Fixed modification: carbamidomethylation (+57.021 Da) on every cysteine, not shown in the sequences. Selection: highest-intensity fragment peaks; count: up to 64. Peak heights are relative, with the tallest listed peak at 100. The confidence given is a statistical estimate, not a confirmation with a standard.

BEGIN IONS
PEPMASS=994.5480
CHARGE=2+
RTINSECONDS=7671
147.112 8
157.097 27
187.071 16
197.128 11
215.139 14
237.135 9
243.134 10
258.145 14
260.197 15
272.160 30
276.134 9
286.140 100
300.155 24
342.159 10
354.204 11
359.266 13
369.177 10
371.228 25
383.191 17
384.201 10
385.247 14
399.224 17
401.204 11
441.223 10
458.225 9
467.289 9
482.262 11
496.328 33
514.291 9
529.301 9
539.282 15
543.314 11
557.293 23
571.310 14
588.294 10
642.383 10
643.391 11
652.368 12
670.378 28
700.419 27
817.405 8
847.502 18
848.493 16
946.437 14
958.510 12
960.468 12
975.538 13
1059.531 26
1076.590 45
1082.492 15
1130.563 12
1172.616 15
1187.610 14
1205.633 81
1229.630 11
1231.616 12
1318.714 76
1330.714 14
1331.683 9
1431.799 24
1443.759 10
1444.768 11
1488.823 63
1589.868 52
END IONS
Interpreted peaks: b3 at 286.140 | y10 at 1205.633 | y11 at 1318.714 | y13 at 1488.823 | y14 at 1589.868 | y9 at 1076.590 | y4 at 496.328 | internal ITG at 272.160 | b7 at 670.378 | y6 at 700.419 | b2 at 157.097 | a4 at 371.228 | internal GEI at 300.155 | y12 at 1431.799 | b6 at 557.293 | b4 at 399.224 | internal GE at 187.071 | y2 at 260.197 | b6-H2O at 539.282 | a3 at 258.145 | internal IT at 215.139 | internal ITGL at 385.247 | y8 at 975.538 | y3 at 359.266 | y8-NH3 at 958.510 | b7-H2O at 652.368 | internal IT-H2O at 197.128 | b5-H2O at 482.262 | internal GEIT at 401.204 | y5 at 643.391 | internal GFHV at 441.223 | a7 at 642.383 | internal EI at 243.134 | internal FHV at 384.201 | internal GFH at 342.159 | a6 at 529.301 | internal QF at 276.134 | internal HV at 237.135 | y1 at 147.112
Possible identities:
* VGEITGLIETQFGFHVIK (very strong, 99%)
Mods: none; Theoretical neutral mass: 1987.0779 Da; Cleavages seen: 15 of 17; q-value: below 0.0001; Taxon: Bdellovibrio bacteriovorus; Measured neutral mass: 1987.081 Da

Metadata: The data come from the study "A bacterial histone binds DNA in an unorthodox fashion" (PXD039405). Recorded for this sample: organism: Bdellovibrio bacteriovorus; material: cells; extract: whole cell extract; method: Q Exactive, HCD, 120 min gradient. Protein cleavage by trypsin. Fragmentation used: HCD.